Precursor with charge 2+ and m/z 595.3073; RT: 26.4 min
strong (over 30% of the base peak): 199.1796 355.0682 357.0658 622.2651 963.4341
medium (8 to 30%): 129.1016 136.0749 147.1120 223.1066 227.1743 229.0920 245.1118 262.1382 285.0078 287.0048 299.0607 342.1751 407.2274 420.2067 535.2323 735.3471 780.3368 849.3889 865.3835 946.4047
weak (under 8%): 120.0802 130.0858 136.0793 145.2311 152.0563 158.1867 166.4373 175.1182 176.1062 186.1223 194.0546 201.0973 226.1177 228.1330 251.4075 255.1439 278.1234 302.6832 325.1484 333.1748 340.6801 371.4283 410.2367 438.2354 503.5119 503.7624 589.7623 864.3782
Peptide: IINNISDSADK, 99%
Molecular formula: C49H84N14O20
Precursor mass error: +1.2 ppm
Share of listed intensity explained: 60%
Bond coverage: 9 of 10
Protein match: Fork head protein homolog 2 (FKH2, P41813)
Residues: 606-616
Taxon: Saccharomyces cerevisiae
Neutral mass: 1188.600 Da
Stretches of unproven order: none
Explained peaks: 129.1016 y1-H2O; 130.0858 y1-NH3; 147.1120 y1; 199.1796 a2; 201.0973 int. NN-CO; 227.1743 b2; 228.1330 int. IN; 229.0920 int. NN; 245.1118 y2-NH3; 262.1382 y2; 333.1748 y3; 342.1751 int. INN; 420.2067 y4; 438.2354 b4-NH3; 535.2323 y5; 622.2651 y6; 735.3471 y7; 849.3889 y8; 946.4047 y9-NH3; 963.4341 y9

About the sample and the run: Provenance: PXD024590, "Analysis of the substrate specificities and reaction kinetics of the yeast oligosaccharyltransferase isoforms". Species of origin: Saccharomyces cerevisiae. Experimental condition: strain: BY4742 derivative; material: purified oligosaccharyltransferase complex; genotype: OST3 complex only (ost6 deletion, OST3 overexpression, OST4-1D4 tag); extract: tryptic peptides, EndoH deglycosylated. Proteolysis was carried out with trypsin. Which instrument and fragmentation? Q Exactive and HCD.